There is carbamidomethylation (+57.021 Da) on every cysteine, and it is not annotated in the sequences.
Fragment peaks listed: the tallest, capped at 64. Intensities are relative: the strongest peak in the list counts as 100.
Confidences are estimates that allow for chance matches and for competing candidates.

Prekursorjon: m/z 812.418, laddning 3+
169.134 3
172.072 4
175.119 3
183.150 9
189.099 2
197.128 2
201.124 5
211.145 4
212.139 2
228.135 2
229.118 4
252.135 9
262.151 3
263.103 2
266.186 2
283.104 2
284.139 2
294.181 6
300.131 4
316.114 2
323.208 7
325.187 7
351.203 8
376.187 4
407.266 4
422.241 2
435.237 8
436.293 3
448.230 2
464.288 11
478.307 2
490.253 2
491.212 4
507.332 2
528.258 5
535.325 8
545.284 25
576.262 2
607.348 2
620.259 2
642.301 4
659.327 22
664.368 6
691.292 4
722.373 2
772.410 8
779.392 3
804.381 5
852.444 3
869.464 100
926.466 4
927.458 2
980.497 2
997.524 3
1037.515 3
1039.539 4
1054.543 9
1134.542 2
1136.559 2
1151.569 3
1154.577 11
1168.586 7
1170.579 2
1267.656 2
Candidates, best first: {"GPPVLAEDFLDINGQPINPWSR": "99%"}
Modified residues: none | Calculated monoisotopic mass: 2434.2281 Da | Intensity explained: 92% | Neutral mass: 2434.232 Da | Order taken from the database: G1-P3
Peak labels: int(PV-CO) 169.13, int(NG) 172.07, y1 175.12, int(PI-CO) 183.15, int(PV) 197.13, int(LD-CO) 201.12, int(PI) 211.15, int(IN) 228.14, int(LD) 229.12, b3 252.14, y2 262.15, int(DF) 263.10, int(PW) 284.14, int(PPV) 294.18, int(NGQ) 300.13, int(AED) 316.11, a4 323.21, int(PIN) 325.19, b4 351.20, int(DFL) 376.19, int(PPVL) 407.27, int(PINP) 422.24, y7++ 435.24, a5 436.29, y3 448.23, b5 464.29, int(PPVLA) 478.31, int(DFLD) 491.21, a6 507.33, y4-NH3 528.26, b6 535.33, y4 545.28, int(PPVLAE) 607.35, y5-NH3 642.30, y5 659.33, b7 664.37, y6 772.41, b8 779.39, y7-NH3 852.44, y7 869.46, b9 926.47, y8-NH3 980.50, y8 997.52, y9-NH3 1037.52, b10 1039.54, y9 1054.54, b11-H2O 1136.56, y10-NH3 1151.57, b11 1154.58, y10 1168.59, b12 1267.66

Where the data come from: enzyme=trypsin. The technique used to fragment the peptides was HCD.